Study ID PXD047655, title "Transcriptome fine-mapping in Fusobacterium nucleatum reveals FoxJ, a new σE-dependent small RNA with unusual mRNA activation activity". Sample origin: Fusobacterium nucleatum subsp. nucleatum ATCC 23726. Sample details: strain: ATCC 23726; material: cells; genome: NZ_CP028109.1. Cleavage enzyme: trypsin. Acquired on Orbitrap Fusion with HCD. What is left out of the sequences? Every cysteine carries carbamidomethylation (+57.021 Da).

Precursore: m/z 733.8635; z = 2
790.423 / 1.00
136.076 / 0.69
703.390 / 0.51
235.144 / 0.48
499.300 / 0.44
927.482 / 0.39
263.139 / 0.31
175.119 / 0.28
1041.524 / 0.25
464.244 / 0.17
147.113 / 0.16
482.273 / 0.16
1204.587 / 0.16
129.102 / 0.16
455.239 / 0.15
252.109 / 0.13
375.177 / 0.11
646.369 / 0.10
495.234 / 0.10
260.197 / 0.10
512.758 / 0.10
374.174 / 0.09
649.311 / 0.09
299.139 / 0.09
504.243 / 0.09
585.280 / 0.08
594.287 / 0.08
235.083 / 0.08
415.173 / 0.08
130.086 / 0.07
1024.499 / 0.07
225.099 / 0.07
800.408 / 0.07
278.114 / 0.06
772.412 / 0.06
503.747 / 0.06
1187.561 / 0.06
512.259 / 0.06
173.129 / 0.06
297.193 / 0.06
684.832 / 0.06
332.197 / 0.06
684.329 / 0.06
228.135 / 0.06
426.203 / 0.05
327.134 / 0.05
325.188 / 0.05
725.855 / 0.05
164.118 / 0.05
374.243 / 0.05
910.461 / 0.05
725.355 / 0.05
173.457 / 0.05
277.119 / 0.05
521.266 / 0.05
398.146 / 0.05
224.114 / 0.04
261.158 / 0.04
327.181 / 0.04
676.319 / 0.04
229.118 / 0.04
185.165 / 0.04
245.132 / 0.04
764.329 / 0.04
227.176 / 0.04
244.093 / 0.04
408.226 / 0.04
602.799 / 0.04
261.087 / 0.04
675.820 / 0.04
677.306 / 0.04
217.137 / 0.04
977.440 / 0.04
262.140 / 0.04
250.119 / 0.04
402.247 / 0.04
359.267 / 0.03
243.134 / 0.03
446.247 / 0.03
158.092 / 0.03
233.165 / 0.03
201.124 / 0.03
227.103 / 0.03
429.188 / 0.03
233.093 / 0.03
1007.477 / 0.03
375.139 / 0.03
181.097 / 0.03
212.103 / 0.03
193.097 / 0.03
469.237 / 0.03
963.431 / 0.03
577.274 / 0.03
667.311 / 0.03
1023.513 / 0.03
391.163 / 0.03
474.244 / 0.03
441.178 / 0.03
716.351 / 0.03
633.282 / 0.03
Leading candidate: VYYNHSGFPGGIR (prob. 0.99)
PTMs: none
Elemental formula: C68H95N19O18
Calculated monoisotopic mass: 1465.7102 Da
Precursor mass error: +1.5 ppm
Backbone bonds with an ion: 10 of 12
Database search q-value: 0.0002
From protein: Large ribosomal subunit protein uL13 (rplM, D5R9X0)
Organism: Fusobacterium nucleatum
Observed mass: 1465.712 Da
Labelled peaks:
| m/z | ion |
|---|---|
| 175.119 | y1 |
| 402.247 | y4 |
| 499.300 | y5 |
| 646.369 | y6 |
| 703.390 | y7 |
| 790.423 | y8 |
| 927.482 | y9 |
| 464.244 | y9(2+) |
| 1041.524 | y10 |
| 521.266 | y10(2+) |
| 1204.587 | y11 |
| 602.799 | y11(2+) |
| 684.329 | y12(2+) |
| 263.139 | b2 |
| 426.203 | b3 |
| 677.306 | b5 |
| 158.092 | y1-NH3 |
| 482.273 | y5-NH3 |
| 772.412 | y8-H2O |
| 910.461 | y9-NH3 |
| 455.239 | y9-H2O(2+) |
| 1023.513 | y10-H2O |
| 1024.499 | y10-NH3 |
| 512.259 | y10-H2O(2+) |
| 512.758 | y10-NH3(2+) |
| 1187.561 | y11-NH3 |
| 594.287 | y11-NH3(2+) |
| 675.820 | y12-NH3(2+) |
| 245.132 | b2-H2O |
| 235.144 | a2 |
| 649.311 | a5 |
| 725.355 | p-NH3(2+) |
| 212.103 | int PGG |
| 224.114 | int NH-CO |
| 225.099 | int HS |
| 228.135 | int GGI |
| 250.119 | int YN-CO |
| 252.109 | int NH |
| 278.114 | int YN |
| 299.139 | int YY-CO |
| 325.188 | int PGGI |
| 327.134 | int YY |
| 415.173 | int YNH |
| 429.188 | int HSGF |
| 441.178 | int YYN |
| 136.076 | Y immonium |
| 676.319 | y12-NH3(2+) iso1 |
| 684.832 | y12(2+) iso1 |
| 725.855 | p-NH3(2+) iso1 |